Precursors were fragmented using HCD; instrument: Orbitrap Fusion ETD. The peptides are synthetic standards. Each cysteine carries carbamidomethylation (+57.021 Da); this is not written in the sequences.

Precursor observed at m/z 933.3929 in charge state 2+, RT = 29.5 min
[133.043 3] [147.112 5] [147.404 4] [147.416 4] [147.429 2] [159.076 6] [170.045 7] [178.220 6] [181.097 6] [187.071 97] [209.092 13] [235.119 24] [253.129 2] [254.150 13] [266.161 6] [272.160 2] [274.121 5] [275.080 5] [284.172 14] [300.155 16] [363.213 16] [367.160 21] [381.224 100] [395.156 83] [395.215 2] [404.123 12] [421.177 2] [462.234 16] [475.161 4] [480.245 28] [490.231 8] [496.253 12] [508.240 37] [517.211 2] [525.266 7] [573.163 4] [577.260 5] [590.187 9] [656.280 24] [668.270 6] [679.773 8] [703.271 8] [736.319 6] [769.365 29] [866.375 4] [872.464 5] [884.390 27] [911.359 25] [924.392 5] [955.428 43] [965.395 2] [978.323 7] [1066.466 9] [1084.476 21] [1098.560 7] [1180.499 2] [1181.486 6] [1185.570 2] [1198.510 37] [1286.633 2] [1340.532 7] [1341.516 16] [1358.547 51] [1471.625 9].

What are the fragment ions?
147.11 y1 +K | 284.17 y2 +H | 381.22 y3 +P | 496.25 y4 +D | 656.28 y5 +C | 769.37 y6 +L | 884.39 y7 +D | 955.43 y8 +A | 1084.48 y9 +E | 1198.51 y10 +N | 1358.55 y11 +C | 679.77 y11++ | 1471.63 y12 +I | 736.32 y12++ | 209.09 b2 +[-17.0265]-QP | 395.16 b4 +GE | 508.24 b5 +I | 668.27 b6 +C | 911.36 b8 +NE | 266.16 y2-H2O | 363.21 y3-H2O | 866.38 y7-H2O | 1066.47 y9-H2O | 1180.50 y10-H2O | 1181.49 y10-NH3 | 1340.53 y11-H2O | 1341.52 y11-NH3 | 490.23 b5-H2O | 181.10 a2 | 367.16 a4 | 480.25 a5 | 924.39 p-H2O++ | 159.08 internal-GE-CO | 187.07 internal-GE | 235.12 internal-PH | 274.12 internal-IC | 275.08 internal-CN | 300.16 internal-GEI | 404.12 internal-CNE | 475.16 internal-CNEA | 517.21 internal-EICN | 133.04 immonium C(cam)

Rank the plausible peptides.
[-17.0265]-QPGEICNEADLCDPHK [99%]